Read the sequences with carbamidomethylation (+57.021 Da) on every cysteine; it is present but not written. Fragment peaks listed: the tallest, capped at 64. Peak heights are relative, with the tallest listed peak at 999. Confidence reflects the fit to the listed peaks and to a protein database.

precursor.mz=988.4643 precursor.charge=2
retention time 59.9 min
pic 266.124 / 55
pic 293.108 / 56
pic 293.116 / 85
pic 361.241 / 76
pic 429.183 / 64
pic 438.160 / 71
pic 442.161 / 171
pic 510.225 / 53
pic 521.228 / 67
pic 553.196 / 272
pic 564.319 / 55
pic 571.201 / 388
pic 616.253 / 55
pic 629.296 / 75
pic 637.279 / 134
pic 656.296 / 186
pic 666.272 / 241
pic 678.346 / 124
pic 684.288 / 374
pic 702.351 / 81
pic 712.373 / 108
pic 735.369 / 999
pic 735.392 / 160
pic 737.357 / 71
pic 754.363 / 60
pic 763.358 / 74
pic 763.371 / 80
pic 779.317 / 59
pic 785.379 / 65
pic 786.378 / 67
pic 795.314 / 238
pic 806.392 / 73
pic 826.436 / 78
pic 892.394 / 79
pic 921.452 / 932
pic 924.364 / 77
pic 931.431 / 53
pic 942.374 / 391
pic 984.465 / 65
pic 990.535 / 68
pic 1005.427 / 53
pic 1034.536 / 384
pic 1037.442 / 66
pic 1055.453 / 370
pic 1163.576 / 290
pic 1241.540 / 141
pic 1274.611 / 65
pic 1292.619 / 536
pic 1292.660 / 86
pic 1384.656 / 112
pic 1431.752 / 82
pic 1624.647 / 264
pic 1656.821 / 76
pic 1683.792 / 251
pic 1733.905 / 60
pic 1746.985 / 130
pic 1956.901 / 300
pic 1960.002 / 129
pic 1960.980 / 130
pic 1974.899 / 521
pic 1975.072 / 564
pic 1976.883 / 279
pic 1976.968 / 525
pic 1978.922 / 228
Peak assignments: 735.369 (y7); 921.452 (y8); 1292.619 (y11); 942.374 (b7); 571.201 (b4); 1034.536 (y9); 684.288 (b5); 1055.453 (b8); 1163.576 (y10); 553.196 (b4-H2O); 1683.792 (y14); 666.272 (b5-H2O); 795.314 (b6-H2O); 656.296 (a5); 442.161 (internal-YYD); 1241.540 (b9); 678.346 (y6); 293.116 (b2); 924.364 (b7-H2O); 361.241 (y3); 438.160 (b3-H2O); 521.228 (internal-YDIE); 1037.442 (b8-H2O); 1274.611 (y11-H2O)
Best hit: EYYDIEELWGDAMITK
Chance of being right: 99%
Mods: none
Monoisotopic mass: 1974.8921 Da
Precursor error: +11.1 ppm
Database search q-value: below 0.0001
Protein: Ribosomal silencing factor RsfS (rsfS, A0A3M7LFU5)
Protein's organism: Chryseobacterium nematophagum

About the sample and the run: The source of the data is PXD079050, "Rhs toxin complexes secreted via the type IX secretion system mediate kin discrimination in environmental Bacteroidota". Sample: Chryseobacterium nematophagum. Recorded for this sample: material: culture supernatant (secreted proteins); time: overnight culture; extract: TCA precipitation. Protease for the digest: trypsin. For these measurements the instrument was timsTOF HT.